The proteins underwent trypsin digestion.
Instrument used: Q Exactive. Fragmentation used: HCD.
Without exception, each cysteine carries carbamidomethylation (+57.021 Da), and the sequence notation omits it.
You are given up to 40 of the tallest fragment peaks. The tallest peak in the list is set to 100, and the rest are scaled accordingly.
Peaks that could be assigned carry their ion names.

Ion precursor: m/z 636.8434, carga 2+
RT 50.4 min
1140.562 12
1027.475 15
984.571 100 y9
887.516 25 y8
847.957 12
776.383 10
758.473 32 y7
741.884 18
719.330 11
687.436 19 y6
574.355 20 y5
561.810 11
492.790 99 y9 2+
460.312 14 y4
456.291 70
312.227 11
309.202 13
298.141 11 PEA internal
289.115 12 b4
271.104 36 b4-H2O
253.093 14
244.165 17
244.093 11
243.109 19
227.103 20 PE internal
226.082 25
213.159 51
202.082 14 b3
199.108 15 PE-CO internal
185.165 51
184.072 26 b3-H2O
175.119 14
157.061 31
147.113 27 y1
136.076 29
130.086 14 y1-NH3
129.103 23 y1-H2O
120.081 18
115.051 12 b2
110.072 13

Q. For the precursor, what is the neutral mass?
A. Computed: 1271.672 Da. Method: (m/z − 1.00728) × 2.

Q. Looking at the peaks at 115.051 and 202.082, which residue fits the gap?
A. Gap: 87.031 | Match: serine (S) | Residue mass: 87.032

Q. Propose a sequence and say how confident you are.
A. GGSSPEALNSLLK (confidence 99%)